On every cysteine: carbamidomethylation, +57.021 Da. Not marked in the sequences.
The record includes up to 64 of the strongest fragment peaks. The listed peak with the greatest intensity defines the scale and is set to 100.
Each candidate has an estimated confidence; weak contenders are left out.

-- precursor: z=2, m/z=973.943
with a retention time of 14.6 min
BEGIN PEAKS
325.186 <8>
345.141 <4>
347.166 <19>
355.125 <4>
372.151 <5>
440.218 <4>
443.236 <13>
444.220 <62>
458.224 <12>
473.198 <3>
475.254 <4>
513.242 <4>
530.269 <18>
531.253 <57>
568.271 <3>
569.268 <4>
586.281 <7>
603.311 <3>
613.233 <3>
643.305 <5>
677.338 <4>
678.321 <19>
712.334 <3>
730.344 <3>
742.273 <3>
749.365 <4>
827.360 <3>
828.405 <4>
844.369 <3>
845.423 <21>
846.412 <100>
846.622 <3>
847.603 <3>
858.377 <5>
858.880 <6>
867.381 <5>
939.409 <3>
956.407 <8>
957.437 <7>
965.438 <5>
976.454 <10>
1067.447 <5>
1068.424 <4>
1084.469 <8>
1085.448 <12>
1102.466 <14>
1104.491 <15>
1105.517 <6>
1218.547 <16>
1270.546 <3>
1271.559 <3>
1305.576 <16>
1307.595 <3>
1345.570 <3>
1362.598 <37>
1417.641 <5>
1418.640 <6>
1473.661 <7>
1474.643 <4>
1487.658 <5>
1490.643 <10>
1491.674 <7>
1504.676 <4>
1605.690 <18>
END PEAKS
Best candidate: LTQDQGSNEEPAFSPNGR
Match probability: 99%
Explained intensity: 32%
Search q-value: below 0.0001
Annotation:
BEGIN PEAKS
325.186 <8> <b3-H2O>
345.141 <4> <internal-TQD>
347.166 <19> <n/a>
355.125 <4> <n/a>
372.151 <5> <internal-QDQ>
440.218 <4> <b4-H2O>
443.236 <13> <y4>
444.220 <62> <n/a>
458.224 <12> <b4>
473.198 <3> <internal-TQDQ>
475.254 <4> <n/a>
513.242 <4> <y5-NH3>
530.269 <18> <y5>
531.253 <57> <n/a>
568.271 <3> <b5-H2O>
569.268 <4> <n/a>
586.281 <7> <b5>
603.311 <3> <n/a>
613.233 <3> <n/a>
643.305 <5> <b6>
677.338 <4> <y6>
678.321 <19> <n/a>
712.334 <3> <b7-H2O>
730.344 <3> <b7>
742.273 <3> <n/a>
749.365 <4> <n/a>
827.360 <3> <b8-NH3>
828.405 <4> <y8-NH3>
844.369 <3> <b8>
845.423 <21> <y8>
846.412 <100> <n/a>
846.622 <3> <n/a>
847.603 <3> <n/a>
858.377 <5> <y16-NH3^2+>
858.880 <6> <y16-NH3^2+ 13C>
867.381 <5> <n/a>
939.409 <3> <n/a>
956.407 <8> <b9-NH3>
957.437 <7> <y9-NH3>
965.438 <5> <parent-NH3^2+>
976.454 <10> <n/a>
1067.447 <5> <n/a>
1068.424 <4> <n/a>
1084.469 <8> <b10-H2O>
1085.448 <12> <b10-NH3>
1102.466 <14> <b10>
1104.491 <15> <n/a>
1105.517 <6> <n/a>
1218.547 <16> <n/a>
1270.546 <3> <b12>
1271.559 <3> <b12 13C>
1305.576 <16> <n/a>
1307.595 <3> <n/a>
1345.570 <3> <n/a>
1362.598 <37> <n/a>
1417.641 <5> <b13>
1418.640 <6> <b13 13C>
1473.661 <7> <n/a>
1474.643 <4> <n/a>
1487.658 <5> <n/a>
1490.643 <10> <n/a>
1491.674 <7> <n/a>
1504.676 <4> <b14>
1605.690 <18> <n/a>
END PEAKS

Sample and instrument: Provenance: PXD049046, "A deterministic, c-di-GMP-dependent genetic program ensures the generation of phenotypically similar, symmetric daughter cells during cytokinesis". The sample material stems from Myxococcus xanthus. Experimental condition: material: cells; treatment: biotin 100 µM and cephalexin 35 µg/ml; time: 4 h; medium: 1% CTT liquid medium; extract: streptavidin enrichment of biotinylated proteins, on-bead tryptic digest. Proteins were cut into peptides with trypsin. Acquisition: HCD on Orbitrap Exploris 480.